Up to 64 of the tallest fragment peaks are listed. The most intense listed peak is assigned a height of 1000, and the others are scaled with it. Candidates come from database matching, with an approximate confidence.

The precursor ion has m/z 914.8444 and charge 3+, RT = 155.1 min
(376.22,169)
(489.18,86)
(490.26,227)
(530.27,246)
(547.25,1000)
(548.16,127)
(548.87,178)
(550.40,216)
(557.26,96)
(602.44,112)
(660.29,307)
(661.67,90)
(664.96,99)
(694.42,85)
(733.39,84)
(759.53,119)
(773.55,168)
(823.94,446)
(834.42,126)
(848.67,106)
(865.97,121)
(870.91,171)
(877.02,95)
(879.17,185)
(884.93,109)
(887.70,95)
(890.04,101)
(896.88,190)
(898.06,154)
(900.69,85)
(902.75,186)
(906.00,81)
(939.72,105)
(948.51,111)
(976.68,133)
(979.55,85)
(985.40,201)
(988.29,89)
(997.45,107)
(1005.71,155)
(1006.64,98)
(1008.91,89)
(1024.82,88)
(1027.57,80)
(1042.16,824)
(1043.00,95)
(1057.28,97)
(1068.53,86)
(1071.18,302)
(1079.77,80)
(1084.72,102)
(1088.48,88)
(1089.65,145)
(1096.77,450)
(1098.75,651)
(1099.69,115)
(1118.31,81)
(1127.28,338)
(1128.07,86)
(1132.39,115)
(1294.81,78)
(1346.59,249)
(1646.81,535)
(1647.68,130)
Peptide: VELNALM(ox)TDETISNVPILILGNK(tmt), probability 90%
Modifications: oxidation on M7 and a TMT 6/10/11-plex tag on K23
Calculated mass: 2741.5088 Da
Precursor mass error: +0.9 ppm
Backbone bonds with an ion: 9 of 22
Protein match: Small COPII coat GTPase SAR1A (SAR1A, Q9NR31)
Position in protein: 113-135
Taxon: Homo sapiens
Precursor neutral mass: 2741.511 Da
Residues the ladder does not order: V1-D9, T11-I12, S13-V15, P16-L18
Annotated peaks:
547.25 → y3+
1042.16 → b19++
1098.75 → b20++
1646.81 → b15+
1096.77 → y8+
823.94 → b15++
1127.28 → b21++
660.29 → y4+
1346.59 → b12+
530.27 → y3-NH3+
490.26 → y2+
985.40 → b9-H2O+ or b18++
548.87 → y8++
870.91 → y14++
376.22 → y1+
773.55 → y5+
1089.65 → b20-H2O++
976.68 → b18-H2O++
1647.68 → b15+ isotope
548.16 → y3+ isotope
1132.39 → b10+
664.96 → b12-H2O++
1079.77 → y8-NH3+

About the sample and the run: Biological source: Homo sapiens. The sample: strain: SH-SY5Y; material: cell lysate; extract: streptavidin enrichment of probe-labelled proteins. enzyme=trypsin. Spectra were acquired by CID fragmentation; the instrument was Orbitrap Fusion Lumos. The fragment scans are low resolution (about ±0.5 m/z).